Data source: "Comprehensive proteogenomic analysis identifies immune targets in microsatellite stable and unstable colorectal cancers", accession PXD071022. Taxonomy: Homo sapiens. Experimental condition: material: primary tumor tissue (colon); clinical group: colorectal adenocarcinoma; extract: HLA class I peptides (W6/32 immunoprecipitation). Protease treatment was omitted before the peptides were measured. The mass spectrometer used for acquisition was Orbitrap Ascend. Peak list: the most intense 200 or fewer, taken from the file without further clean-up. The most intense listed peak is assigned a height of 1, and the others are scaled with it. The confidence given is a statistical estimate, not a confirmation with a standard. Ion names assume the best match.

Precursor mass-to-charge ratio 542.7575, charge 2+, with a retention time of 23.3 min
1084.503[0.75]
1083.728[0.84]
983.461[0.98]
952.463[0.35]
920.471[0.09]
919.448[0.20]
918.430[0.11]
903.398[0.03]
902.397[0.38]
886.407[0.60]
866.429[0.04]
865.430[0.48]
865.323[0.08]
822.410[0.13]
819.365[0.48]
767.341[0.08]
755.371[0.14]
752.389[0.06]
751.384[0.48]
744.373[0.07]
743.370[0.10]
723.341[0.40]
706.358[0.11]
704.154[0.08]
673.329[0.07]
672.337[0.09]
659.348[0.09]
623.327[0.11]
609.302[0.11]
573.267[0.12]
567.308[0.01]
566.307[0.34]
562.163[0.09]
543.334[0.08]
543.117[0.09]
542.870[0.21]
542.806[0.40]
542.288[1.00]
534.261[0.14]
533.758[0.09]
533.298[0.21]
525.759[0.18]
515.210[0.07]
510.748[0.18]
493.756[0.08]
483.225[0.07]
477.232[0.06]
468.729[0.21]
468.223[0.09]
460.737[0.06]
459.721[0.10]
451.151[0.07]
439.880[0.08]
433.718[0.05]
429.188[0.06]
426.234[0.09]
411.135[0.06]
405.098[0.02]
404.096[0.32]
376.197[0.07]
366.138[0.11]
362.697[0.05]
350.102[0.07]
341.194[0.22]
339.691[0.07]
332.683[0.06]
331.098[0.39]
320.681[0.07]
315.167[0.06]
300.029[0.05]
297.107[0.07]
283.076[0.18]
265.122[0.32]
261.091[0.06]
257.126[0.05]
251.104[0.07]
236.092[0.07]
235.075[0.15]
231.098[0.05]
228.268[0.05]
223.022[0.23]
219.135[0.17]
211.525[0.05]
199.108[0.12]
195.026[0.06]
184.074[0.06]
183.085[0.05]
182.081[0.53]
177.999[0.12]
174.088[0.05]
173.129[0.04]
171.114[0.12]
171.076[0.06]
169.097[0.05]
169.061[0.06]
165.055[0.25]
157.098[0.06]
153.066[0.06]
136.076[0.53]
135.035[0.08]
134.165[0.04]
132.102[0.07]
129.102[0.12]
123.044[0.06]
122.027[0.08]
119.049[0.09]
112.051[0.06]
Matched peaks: y2 +VM(+15.99) 265.122; y5 +SRT 609.302; y6 +N 723.341; y7 +Y 886.407; y8 +P 983.461; b2 +TP 199.108; y6-64 659.348; y7-64 822.410; y8-18^2 483.225; a2 171.114; precursor-18^2 533.758; precursor 1084.503; imm(Y) 136.076
Interpretation: TPYNSRTVM(+15.99)
Match probability: 99%
Modifications: oxidation on M9
Formula: C45H73N13O16S
Precursor mass error: -1.3 ppm
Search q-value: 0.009
From protein: Sodium- and chloride-dependent taurine transporter (SLC6A6, P31641)
Residues: 596-604
Protein's organism: Homo sapiens
Order not fixed by the main ion series: S5-T7, V8-M9